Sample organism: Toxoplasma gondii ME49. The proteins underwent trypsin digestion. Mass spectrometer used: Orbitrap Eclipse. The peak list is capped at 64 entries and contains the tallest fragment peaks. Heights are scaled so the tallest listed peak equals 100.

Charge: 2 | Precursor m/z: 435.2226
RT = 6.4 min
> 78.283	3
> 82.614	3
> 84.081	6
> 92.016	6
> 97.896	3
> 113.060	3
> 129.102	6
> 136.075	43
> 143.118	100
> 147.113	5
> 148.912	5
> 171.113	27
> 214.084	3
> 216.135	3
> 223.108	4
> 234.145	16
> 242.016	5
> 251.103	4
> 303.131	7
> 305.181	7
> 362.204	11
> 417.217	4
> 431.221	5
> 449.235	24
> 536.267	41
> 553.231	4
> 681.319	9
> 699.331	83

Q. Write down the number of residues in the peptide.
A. A total of 9 residues.

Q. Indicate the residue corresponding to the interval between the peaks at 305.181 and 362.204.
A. A residue mass of 57.021, that of glycine (G), matches the observed gap of 57.023.

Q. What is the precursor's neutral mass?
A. 868.431 Da, where the mass equals 2 times (m/z − 1.00728).

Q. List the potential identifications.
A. AVYSSGASK
Reliability: high

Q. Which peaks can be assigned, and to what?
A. 147.113 [y1+], 234.145 [y2+], 305.181 [y3+], 362.204 [y4+], 449.235 [y5+], 536.267 [y6+], 699.331 [y7+], 171.113 [b2+], 129.102 [y1-H2O+], 216.135 [y2-H2O+], 431.221 [y5-H2O+], 681.319 [y7-H2O+], 143.118 [a2+], 223.108 [internal YS-CO], 251.103 [internal YS], 303.131 [internal SSGA], 84.081 [imm. K-NH3], 136.075 [imm. Y]